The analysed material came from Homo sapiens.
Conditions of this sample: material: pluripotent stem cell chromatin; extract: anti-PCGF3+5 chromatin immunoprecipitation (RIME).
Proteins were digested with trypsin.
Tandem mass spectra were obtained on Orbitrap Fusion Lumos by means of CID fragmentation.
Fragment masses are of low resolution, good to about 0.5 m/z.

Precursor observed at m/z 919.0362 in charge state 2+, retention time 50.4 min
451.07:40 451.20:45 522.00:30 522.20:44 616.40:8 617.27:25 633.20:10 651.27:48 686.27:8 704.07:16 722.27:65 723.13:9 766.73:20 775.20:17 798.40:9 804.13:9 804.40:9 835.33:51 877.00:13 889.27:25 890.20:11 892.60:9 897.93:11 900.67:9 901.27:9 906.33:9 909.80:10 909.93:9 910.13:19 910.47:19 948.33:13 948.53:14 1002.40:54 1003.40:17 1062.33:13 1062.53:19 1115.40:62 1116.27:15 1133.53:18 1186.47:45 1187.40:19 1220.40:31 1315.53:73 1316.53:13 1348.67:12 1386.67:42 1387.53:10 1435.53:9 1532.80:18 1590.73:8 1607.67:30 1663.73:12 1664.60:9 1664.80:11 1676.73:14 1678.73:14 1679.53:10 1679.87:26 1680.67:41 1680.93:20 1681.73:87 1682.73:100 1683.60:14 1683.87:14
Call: (+304.21)-PSQSANLLAEAK(+304.21) (high)
Chemical formula: C68[13C]14H139N17[15N]4O25
Monoisotopic mass: 1836.0602 Da
Explained intensity: 55%
Bonds covered: 11 of 11
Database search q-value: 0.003
Source protein: Immunoglobulin G-binding protein A (spa, P38507)
Neutral mass: 1836.058 Da
Termini: one end was not made by the enzyme
Matched peaks: y1 (451.20), y2 (522.20), y3 (651.27), y4 (722.27), y5 (835.33), y6 (948.53), y7 (1062.53), y8 (1133.53), y9 (1220.40), y10 (1348.67), y11 (1435.53), b3 (617.27), b5 (775.20), b6 (889.27), b7 (1002.40), b8 (1115.40), b9 (1186.47), b10 (1315.53), b11 (1386.67), y3-H2O (633.20), b4-H2O (686.27), precursor-H2O++ (910.13), y4 iso1 (723.13), b6 iso1 (890.20), b7 iso1 (1003.40), b8 iso1 (1116.27), b9 iso1 (1187.40), b10 iso1 (1316.53), b11 iso1 (1387.53)